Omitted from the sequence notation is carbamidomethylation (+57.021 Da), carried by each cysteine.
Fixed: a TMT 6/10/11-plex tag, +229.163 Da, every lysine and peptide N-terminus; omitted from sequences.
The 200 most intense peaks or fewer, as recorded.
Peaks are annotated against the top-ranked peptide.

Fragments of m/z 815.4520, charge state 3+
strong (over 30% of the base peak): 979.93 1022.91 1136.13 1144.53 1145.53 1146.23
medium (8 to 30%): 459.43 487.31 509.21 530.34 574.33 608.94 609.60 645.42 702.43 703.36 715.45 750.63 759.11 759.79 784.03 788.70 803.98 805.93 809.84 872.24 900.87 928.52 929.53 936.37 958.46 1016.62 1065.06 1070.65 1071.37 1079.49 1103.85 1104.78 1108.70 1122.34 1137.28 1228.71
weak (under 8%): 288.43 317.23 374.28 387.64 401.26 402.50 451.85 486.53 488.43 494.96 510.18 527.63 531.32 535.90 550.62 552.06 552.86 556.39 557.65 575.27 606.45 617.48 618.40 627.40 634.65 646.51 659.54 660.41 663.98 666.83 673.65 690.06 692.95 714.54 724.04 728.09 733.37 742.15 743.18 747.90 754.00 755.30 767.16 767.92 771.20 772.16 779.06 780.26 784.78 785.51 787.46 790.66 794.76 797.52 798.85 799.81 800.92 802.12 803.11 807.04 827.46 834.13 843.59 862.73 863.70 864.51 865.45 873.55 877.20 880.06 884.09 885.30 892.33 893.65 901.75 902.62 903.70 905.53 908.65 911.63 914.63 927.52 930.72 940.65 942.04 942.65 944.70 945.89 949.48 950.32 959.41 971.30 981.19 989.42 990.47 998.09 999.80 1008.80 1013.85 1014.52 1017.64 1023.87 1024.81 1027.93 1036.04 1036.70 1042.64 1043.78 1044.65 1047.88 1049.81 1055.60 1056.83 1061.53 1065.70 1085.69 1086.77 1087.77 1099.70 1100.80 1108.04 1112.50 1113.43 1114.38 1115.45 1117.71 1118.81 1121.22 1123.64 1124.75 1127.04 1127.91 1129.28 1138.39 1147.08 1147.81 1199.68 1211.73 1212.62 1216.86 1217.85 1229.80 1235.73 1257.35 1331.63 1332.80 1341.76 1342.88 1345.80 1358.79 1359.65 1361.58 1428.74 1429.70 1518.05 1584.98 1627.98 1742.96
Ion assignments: 317.23 b1; 374.28 b2; 401.26 y3; 487.31 b3; 488.43 b3 isotope; 530.34 y4; 531.32 y4 isotope; 556.39 b4-H2O; 574.33 b4; 575.27 b4 isotope; 608.94 y8^2; 627.40 b5-H2O; 645.42 b5; 646.51 b5 isotope; 702.43 b6; 703.36 b6 isotope; 759.11 y11^2; 809.84 parent-H2O^3; 872.24 y13^2; 900.87 y14^2; 928.52 b8; 936.37 y15^2; 958.46 b15^2; 979.93 y16^2; 1016.62 y6; 1017.64 y6 isotope; 1022.91 b16^2; 1042.64 b9; 1065.06 y18^2; 1079.49 b17^2; 1085.69 y7-H2O; 1103.85 y7; 1104.78 y7 isotope; 1228.71 b11; 1229.80 b11 isotope; 1341.76 b12; 1345.80 y9; 1428.74 b13; 1429.70 b13 isotope; 1742.96 y13
Candidate peptides:
1) SGLSAGPENGELSKEELIR [0.99]
Calculated monoisotopic mass: 2443.3324 Da; Explained intensity: 34%; Bonds covered: 15 of 18; Protein match: Signal recognition particle receptor subunit alpha (Srpra, Q9DBG7); Protein positions: 192-210; Observed mass: 2443.334 Da; Stretches of unproven order: P7-E8, K14-E15, I18-R19

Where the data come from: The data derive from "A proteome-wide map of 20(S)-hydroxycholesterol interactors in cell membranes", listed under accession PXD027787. Derived from Mus musculus. Biotinylated probe pulldowns from NIH3T3 cell lysates; on-bead reduction, alkylation and trypsin digestion; C18 stage-tip desalting; TMT6/TMT10 labelling or label-free; Orbitrap Eclipse with real-time search and Q Exactive HF. Sample conditions: strain: NIH3T3; material: cell lysate; extract: biotinylated 20(S)-hydroxycholesterol probe pulldown; method: TMT10plex labelling, real-time search. Proteolysis was carried out with trypsin. Fragmentation technique: CID. The fragment scans are low resolution (about ±0.5 m/z).